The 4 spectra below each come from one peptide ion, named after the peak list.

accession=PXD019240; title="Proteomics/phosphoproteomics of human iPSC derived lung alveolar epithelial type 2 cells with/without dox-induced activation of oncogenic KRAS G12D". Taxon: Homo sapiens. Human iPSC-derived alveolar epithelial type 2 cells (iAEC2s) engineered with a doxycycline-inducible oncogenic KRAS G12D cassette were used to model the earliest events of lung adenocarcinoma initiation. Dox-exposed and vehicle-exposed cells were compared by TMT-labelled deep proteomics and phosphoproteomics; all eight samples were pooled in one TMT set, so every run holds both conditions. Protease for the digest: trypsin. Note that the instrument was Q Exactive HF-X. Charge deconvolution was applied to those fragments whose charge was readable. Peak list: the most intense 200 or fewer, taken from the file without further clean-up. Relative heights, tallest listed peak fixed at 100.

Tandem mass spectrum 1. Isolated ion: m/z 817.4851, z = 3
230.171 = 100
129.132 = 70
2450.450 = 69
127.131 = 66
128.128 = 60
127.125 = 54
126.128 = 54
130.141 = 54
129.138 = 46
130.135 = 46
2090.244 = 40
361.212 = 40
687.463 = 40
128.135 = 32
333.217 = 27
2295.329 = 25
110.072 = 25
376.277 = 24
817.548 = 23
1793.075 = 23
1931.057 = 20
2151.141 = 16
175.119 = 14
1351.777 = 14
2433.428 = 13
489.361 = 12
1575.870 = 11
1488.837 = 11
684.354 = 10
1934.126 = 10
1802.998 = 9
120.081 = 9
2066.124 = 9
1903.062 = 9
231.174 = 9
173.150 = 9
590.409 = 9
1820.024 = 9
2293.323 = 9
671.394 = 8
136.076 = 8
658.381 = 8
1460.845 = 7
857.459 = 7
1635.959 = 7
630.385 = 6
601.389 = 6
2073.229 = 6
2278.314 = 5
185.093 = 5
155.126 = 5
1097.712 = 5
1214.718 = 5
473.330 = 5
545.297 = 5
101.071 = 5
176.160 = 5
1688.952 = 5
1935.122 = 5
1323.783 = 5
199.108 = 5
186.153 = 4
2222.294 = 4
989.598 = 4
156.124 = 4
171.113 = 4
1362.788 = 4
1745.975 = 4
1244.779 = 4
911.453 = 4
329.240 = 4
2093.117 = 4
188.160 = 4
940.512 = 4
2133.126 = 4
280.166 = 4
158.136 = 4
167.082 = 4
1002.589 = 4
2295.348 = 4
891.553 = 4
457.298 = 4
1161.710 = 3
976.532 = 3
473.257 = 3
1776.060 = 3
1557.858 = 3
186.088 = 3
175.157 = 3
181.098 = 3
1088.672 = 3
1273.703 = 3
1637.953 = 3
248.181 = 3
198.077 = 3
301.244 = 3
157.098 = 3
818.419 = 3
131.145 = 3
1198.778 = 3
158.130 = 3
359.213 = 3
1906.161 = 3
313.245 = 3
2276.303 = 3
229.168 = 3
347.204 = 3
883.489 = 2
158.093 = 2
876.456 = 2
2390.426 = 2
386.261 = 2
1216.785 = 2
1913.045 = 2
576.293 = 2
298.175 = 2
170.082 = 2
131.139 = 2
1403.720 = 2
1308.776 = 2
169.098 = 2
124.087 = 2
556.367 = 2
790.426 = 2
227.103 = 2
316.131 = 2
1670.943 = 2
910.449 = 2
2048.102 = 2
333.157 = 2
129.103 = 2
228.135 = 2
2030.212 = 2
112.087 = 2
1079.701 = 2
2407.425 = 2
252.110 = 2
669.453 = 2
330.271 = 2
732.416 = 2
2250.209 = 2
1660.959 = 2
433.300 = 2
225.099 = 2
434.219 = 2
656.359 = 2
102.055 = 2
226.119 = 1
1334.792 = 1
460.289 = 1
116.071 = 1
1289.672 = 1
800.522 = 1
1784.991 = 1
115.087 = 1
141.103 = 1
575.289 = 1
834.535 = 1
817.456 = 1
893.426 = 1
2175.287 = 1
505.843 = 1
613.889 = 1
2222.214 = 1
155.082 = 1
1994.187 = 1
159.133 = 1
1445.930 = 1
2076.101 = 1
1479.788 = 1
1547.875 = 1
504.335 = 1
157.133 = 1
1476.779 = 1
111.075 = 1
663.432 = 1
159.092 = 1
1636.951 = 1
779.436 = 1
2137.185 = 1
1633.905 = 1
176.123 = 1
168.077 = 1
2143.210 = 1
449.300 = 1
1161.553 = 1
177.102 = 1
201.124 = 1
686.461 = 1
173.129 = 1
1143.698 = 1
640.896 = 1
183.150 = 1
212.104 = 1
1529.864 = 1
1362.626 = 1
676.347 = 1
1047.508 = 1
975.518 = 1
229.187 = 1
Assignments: y1 = 175.119, y3 = 347.204, y4 = 460.289, y7 = 989.598, y8 = 1088.672, y9 = 1445.930, y12 = 1793.075, y13 = 1906.161, y15 = 2090.244, b1 = 361.212, b3 = 545.297, b4 = 658.381, b8 = 1362.788, b11 = 1633.905, b14 = 2175.287, y1-17 = 158.093, y5-17 = 800.522, y12-17 = 1776.060, y15-17 = 2073.229, a1 = 333.217, a4 = 630.385, a8 = 1334.792, precursor = 2450.450, internal PSL-18 = 280.166, internal PSL = 298.175, immonium R-17 = 112.087, immonium Y = 136.076, tag ion = 230.171, reporter ion = 126.128, reporter ion = 127.125, reporter ion = 127.131, reporter ion = 128.128, reporter ion = 128.135, reporter ion = 129.132, reporter ion = 129.138, reporter ion = 130.135, reporter ion = 130.141, reporter ion = 131.139, reporter ion = 131.145, y1 M+1 = 176.123, tag ion M+1 = 231.174
Call: (+229.16)-MPSLPSYK(+229.16)VGDK(+229.16)IATR (prob. 0.90)
Modified residues: a TMT 6/10/11-plex tag on the N-terminus, a TMT 6/10/11-plex tag on K8 and a TMT 6/10/11-plex tag on K12; Order taken from the database: P2-S3, P5-Y7, G10-D11

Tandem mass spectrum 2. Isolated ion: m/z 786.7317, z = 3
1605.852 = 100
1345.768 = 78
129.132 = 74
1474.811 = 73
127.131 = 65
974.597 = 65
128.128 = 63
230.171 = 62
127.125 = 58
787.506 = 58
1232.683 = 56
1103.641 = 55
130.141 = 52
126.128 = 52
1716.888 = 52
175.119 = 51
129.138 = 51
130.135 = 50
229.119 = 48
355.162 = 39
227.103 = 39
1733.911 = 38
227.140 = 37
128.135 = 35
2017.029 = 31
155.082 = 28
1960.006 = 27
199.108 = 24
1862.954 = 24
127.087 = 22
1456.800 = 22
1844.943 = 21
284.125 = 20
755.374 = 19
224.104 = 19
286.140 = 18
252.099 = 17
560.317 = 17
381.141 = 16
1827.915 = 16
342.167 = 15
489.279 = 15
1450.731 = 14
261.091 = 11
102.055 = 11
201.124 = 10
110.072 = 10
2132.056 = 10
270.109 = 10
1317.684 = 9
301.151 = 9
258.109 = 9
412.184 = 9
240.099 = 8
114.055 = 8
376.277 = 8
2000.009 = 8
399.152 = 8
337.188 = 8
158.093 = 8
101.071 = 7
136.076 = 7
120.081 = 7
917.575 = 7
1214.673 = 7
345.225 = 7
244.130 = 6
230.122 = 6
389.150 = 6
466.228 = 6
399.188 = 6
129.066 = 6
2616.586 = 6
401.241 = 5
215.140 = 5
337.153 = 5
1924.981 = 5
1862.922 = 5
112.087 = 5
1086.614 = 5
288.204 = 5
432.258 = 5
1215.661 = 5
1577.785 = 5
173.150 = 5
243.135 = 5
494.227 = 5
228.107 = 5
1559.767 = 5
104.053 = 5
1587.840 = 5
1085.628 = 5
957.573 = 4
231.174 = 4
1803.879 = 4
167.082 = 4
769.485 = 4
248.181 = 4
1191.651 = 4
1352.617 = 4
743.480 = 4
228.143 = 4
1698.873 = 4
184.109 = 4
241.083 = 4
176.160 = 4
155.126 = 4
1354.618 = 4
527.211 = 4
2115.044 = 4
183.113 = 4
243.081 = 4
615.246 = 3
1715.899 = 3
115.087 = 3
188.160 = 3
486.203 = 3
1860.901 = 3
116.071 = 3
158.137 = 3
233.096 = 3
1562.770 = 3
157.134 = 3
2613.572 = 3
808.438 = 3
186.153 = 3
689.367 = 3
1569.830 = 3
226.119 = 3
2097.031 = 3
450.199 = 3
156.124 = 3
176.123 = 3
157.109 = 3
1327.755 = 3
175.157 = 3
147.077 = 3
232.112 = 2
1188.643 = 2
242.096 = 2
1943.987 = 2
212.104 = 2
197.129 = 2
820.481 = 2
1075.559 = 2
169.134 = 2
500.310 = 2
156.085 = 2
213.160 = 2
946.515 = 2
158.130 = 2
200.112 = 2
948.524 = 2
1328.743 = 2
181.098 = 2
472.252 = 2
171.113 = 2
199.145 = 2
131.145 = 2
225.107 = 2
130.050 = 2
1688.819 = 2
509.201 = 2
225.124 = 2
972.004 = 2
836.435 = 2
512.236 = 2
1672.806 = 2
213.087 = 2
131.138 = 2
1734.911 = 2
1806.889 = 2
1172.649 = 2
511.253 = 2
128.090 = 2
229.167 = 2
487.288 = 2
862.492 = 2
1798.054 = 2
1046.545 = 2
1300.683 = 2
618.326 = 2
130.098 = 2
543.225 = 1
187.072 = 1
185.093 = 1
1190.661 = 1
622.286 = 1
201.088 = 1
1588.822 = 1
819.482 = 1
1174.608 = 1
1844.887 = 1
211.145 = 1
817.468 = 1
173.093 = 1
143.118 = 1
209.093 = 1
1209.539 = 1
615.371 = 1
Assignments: y1 = 175.119, y2 = 288.204, y3 = 345.225, y4 = 432.258, y5 = 489.279, y6 = 560.317, y7 = 917.575, y8 = 974.597, y9 = 1103.641, y10 = 1232.683, y11 = 1345.768, y12 = 1474.811, y13 = 1605.852, y14 = 1733.911, y15 = 1862.954, y16 = 1960.006, y17 = 2017.029, y18 = 2132.056, b1 = 114.055, b2 = 227.140, b3 = 342.167, b4 = 399.188, y1-18 = 157.109, y1-17 = 158.093, y5-17 = 472.252, y8-17 = 957.573, y9-18 = 1085.628, y9-17 = 1086.614, y10-18 = 1214.673, y10-17 = 1215.661, y11-18 = 1327.755, y12-18 = 1456.800, y13-18 = 1587.840, y13-17 = 1588.822, y14-18 = 1715.899, y14-17 = 1716.888, y15-18 = 1844.943, y17-17 = 2000.009, y18-17 = 2115.044, a2 = 199.145, internal GP-28 = 127.087, internal AG = 129.066, internal GL-28 = 143.118, internal GP = 155.082, internal GL = 171.113, internal EG = 187.072, internal PE-28 = 199.108, internal LD-28 = 201.124, internal PE-18 = 209.093, internal EL-28 = 215.140, internal EL-18 = 225.124, internal PE = 227.103, internal LD = 229.119, internal ME-28 = 233.096, internal EQ-18 = 240.099, internal ME-18 = 243.081, internal EL = 243.135, internal EQ = 258.109, internal ME = 261.091, internal DGP = 270.109, internal GPE = 284.125, internal LDG = 286.140, internal PEQ-18 = 337.153, internal PEQ = 355.162, internal EQM = 389.150, internal DGPE = 399.152, internal GPEQ = 412.184, internal PEQM = 486.203, internal PEQME = 615.246, internal EGK(+229.16)A = 615.371, immonium Q = 101.071, immonium E = 102.055, immonium M = 104.053, immonium R-17 = 112.087, tag ion = 230.171, reporter ion = 126.128, reporter ion = 127.125, reporter ion = 127.131, reporter ion = 128.128, reporter ion = 128.135, reporter ion = 129.132, reporter ion = 129.138, reporter ion = 130.135, reporter ion = 130.141, reporter ion = 131.138, reporter ion = 131.145, internal GP-28 M+1 = 128.090, internal GP M+1 = 156.085, y1 M+1 = 176.123, internal PE-28 M+1 = 200.112, internal PE M+1 = 228.107, b2 M+1 = 228.143, internal LD M+1 = 230.122, tag ion M+1 = 231.174, y14 M+1 = 1734.911
Call: (+42.01)-ALDGPEQMELEEGK(+229.16)AGSGLR (prob. 0.99)
Modified residues: acetylation on the N-terminus and a TMT 6/10/11-plex tag on K14; Order taken from the database: none

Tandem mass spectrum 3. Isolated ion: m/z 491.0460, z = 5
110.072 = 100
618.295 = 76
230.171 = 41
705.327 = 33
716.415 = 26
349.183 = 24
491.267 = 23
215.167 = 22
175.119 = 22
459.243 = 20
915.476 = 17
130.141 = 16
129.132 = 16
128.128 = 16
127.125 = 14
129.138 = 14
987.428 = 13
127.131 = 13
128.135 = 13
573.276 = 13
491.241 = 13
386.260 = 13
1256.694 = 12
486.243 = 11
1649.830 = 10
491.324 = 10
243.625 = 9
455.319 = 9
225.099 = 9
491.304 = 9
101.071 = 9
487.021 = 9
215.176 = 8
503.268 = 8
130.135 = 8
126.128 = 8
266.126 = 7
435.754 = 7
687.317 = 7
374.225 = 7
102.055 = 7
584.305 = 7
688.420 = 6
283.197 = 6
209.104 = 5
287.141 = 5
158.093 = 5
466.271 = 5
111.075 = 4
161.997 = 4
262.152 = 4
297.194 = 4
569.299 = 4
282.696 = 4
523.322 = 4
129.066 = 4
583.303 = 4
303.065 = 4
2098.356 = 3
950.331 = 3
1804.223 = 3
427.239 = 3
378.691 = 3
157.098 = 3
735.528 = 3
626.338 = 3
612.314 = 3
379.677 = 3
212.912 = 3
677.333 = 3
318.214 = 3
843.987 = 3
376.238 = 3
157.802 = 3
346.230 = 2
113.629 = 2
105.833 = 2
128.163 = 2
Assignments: y1 = 175.119, y2 = 262.152, y3 = 349.183, y4 = 486.243, y4^2+ = 243.625, y5 = 573.276, y5^2+ = 287.141, y9 = 987.428, y13 = 1649.830, b2 = 374.225, b3 = 503.268, b4 = 618.295, b5 = 705.327, b8 = 1256.694, y1-17 = 158.093, b5-18 = 687.317, a2 = 346.230, a5 = 677.333, internal AG-28 = 101.071, internal AG = 129.066, internal HA = 209.104, internal SH = 225.099, internal HAG = 266.126, internal PK(+229.16) = 455.319, immonium E = 102.055, immonium H = 110.072, tag ion = 230.171, reporter ion = 126.128, reporter ion = 127.125, reporter ion = 127.131, reporter ion = 128.128, reporter ion = 128.135, reporter ion = 129.132, reporter ion = 129.138, reporter ion = 130.135, reporter ion = 130.141, immonium H M+1 = 111.075
Call: (+229.16)-GSEDSPPK(+229.16)HAGNNESHSSR (prob. 0.99)
Modified residues: a TMT 6/10/11-plex tag on the N-terminus and a TMT 6/10/11-plex tag on K8; Order taken from the database: G1-S2, P7-K8, H9-A10, G11-E14

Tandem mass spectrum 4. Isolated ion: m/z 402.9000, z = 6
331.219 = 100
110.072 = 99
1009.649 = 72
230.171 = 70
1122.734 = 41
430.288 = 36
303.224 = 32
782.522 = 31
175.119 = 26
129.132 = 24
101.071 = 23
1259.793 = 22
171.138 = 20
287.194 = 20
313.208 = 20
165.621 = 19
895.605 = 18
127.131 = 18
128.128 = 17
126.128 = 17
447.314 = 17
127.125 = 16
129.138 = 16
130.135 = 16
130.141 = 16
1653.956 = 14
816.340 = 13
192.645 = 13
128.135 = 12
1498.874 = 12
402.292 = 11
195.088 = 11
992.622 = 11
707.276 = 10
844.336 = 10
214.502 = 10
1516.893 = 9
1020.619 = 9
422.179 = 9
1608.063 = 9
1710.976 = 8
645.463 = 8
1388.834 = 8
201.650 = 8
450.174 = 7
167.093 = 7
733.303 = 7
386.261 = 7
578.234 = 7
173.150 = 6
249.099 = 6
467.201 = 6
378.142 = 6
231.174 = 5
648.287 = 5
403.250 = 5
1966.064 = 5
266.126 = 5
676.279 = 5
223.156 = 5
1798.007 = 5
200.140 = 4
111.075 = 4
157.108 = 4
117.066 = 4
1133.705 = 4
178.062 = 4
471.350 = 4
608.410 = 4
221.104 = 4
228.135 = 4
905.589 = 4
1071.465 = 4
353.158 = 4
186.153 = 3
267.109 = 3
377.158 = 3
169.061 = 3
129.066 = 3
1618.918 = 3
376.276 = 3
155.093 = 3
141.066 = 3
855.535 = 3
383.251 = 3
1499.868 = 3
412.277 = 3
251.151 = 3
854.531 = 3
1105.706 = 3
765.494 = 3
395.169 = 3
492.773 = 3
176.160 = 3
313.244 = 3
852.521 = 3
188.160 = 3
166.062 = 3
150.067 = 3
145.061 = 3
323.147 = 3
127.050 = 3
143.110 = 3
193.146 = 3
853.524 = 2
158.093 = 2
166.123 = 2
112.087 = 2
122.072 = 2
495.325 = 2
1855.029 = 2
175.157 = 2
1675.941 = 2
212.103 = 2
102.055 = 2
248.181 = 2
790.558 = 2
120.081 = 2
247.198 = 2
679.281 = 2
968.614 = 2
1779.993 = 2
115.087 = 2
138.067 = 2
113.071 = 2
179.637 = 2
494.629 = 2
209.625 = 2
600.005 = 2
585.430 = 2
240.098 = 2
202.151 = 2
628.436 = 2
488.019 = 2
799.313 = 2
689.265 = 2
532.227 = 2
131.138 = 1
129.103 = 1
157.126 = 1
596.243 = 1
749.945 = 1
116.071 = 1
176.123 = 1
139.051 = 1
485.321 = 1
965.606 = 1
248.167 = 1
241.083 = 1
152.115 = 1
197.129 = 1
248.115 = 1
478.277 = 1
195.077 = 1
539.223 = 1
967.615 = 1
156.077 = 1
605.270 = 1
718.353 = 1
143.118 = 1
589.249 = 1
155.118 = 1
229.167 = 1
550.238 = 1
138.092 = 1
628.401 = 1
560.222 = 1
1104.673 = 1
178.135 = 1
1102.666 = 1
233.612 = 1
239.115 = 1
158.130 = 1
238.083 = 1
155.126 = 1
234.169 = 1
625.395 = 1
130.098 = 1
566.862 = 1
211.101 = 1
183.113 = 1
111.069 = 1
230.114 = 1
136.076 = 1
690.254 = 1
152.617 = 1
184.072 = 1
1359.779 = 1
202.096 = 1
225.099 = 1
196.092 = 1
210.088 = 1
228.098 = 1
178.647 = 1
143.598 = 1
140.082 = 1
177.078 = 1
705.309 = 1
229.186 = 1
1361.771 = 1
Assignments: y1 = 175.119, y3 = 645.463, y4 = 782.522, y5 = 895.605, y6 = 1009.649, y7 = 1122.734, y8 = 1259.793, y9 = 1388.834, y10 = 1516.893, y11 = 1653.956, y12 = 1710.976, y13 = 1798.007, y13^3+ = 600.005, y14 = 1855.029, b1 = 331.219, b2 = 430.288, y1-18 = 157.108, y1-17 = 158.093, y3-17 = 628.436, y4-17 = 765.494, y4-17^2+ = 383.251, y6-17 = 992.622, y7-17 = 1105.706, y10-18 = 1498.874, y10-18^2+ = 749.945, y13-18 = 1779.993, y15-17 = 1966.064, b2-18 = 412.277, a1 = 303.224, internal GS-28 = 117.066, internal GS-18 = 127.050, internal GS = 145.061, internal GH-28 = 167.093, internal GH = 195.088, internal VQ-28 = 200.140, internal HI-28 = 223.156, internal VQ = 228.135, internal EH-28 = 239.115, internal EH-18 = 249.099, internal HI = 251.151, internal HQ = 266.126, internal EH = 267.109, internal GHQ = 323.147, internal HQE-18 = 377.158, internal HQE = 395.169, internal K(+229.16)L = 471.350, internal HINI = 478.277, internal HK(+229.16) = 495.325, internal HQEH = 532.227, internal IHK(+229.16) = 608.410, immonium Q = 101.071, immonium E = 102.055, immonium H = 110.072, immonium R-17 = 112.087, tag ion = 230.171, reporter ion = 126.128, reporter ion = 127.125, reporter ion = 127.131, reporter ion = 128.128, reporter ion = 128.135, reporter ion = 129.132, reporter ion = 129.138, reporter ion = 130.135, reporter ion = 130.141, reporter ion = 131.138, immonium H M+1 = 111.075, y1 M+1 = 176.123, internal GH M+1 = 196.092, tag ion M+1 = 231.174, y10-18 M+1 = 1499.868
Call: (+229.16)-TVQGSGHQEHINIHK(+229.16)LR (prob. 0.99)
Modified residues: a TMT 6/10/11-plex tag on the N-terminus and a TMT 6/10/11-plex tag on K15; Order taken from the database: K15-L16